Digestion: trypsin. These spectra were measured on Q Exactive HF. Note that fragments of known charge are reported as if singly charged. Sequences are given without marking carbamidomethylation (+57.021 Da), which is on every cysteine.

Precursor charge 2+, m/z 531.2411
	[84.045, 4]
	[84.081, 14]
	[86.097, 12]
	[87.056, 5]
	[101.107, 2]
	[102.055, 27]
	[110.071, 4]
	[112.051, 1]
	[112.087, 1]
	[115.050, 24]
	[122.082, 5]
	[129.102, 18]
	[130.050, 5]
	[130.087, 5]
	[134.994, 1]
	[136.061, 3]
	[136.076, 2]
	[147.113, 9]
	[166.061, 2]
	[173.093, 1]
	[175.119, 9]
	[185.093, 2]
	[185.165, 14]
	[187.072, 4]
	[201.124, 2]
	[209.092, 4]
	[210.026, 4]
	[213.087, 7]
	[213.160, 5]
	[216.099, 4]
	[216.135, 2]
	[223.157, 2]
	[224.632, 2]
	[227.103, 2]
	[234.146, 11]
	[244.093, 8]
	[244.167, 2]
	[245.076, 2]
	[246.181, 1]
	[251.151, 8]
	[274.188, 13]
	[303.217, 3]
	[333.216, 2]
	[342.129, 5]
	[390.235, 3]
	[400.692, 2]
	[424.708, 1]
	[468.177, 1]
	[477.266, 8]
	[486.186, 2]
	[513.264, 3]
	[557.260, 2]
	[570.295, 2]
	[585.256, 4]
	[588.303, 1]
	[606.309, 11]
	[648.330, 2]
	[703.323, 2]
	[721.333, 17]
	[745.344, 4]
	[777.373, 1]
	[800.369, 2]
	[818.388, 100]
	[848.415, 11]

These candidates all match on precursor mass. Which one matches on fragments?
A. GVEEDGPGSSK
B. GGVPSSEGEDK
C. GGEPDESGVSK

C. b and y ions matched to peaks: 2 for A, 2 for B and 10 for C.

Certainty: 0.99
Annotation:
147.11: y1 +K
234.15: y2 +S
333.22: y3 +V
390.24: y4 +G
477.27: y5 +S
606.31: y6 +E
721.33: y7 +D
818.39: y8 +P
115.05: b2 +GG
244.09: b3 +E
129.10: y1-H2O
130.09: y1-NH3
216.14: y2-H2O
588.30: y6-H2O
703.32: y7-H2O
800.37: y8-H2O
400.69: y8-H2O++
87.06: a2
216.10: a3
185.09: internal-PD-CO
187.07: internal-GE
209.09: internal-EP-H2O
213.09: internal-PD
227.10: internal-EP
245.08: internal-DE
342.13: internal-EPD
486.19: internal-PDESG
585.26: internal-PDESGV
84.05: immonium E-H2O
84.08: immonium K-NH3
101.11: immonium K
102.06: immonium E